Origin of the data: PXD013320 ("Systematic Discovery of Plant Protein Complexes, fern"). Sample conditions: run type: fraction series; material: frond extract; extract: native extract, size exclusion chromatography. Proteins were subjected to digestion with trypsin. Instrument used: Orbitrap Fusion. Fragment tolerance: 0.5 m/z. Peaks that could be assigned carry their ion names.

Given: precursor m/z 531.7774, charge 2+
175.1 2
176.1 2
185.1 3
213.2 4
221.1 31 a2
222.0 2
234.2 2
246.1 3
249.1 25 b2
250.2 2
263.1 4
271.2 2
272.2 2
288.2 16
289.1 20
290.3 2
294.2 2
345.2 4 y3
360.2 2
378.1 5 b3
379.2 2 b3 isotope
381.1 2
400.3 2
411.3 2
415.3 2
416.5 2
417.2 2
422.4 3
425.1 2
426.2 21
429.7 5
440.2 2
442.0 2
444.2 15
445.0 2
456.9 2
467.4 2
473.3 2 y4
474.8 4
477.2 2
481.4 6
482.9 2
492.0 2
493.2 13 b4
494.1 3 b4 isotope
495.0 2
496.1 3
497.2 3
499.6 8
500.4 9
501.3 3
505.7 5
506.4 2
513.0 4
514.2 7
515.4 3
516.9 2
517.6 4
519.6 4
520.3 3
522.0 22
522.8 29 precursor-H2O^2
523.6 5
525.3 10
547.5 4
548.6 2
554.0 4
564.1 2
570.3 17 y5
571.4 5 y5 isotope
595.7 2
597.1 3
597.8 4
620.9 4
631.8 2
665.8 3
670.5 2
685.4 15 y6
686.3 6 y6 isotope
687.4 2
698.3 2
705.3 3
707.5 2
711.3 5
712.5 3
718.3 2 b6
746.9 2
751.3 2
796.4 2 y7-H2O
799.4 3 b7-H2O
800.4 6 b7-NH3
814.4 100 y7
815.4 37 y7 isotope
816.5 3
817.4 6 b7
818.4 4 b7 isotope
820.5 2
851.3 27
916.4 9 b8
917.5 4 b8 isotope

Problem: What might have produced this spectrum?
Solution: TFEDPQVVK
Match confidence: 99%
Next best: none in contention

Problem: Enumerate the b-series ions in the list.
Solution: b2, b3, b4, b6, b7 and b8.